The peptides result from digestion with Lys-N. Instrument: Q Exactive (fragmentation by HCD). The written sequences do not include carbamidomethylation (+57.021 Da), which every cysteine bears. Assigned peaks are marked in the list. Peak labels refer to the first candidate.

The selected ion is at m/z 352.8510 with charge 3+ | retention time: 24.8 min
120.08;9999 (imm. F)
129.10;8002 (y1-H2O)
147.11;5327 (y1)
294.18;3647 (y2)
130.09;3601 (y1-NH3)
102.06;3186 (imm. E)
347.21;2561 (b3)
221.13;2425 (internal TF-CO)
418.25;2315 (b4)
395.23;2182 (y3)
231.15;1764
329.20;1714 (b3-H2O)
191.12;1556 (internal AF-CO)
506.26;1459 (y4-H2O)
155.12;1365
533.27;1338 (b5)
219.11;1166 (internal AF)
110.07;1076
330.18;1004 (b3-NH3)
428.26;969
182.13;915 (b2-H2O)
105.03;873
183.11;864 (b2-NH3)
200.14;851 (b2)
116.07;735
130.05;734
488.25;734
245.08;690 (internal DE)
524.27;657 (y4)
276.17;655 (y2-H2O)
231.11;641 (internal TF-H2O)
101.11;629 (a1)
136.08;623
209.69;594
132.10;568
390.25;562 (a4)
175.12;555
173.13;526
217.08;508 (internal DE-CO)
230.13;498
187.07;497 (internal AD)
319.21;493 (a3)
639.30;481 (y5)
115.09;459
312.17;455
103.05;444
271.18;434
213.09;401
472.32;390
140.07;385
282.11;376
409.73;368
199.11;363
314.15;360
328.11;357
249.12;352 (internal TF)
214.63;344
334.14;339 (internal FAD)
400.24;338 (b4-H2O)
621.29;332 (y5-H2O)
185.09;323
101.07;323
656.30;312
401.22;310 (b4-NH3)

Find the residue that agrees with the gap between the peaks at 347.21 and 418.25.
Peak-to-peak difference 71.04; matches alanine (A), residue mass 71.04.

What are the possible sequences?
KAFADETFK [firm, 99%]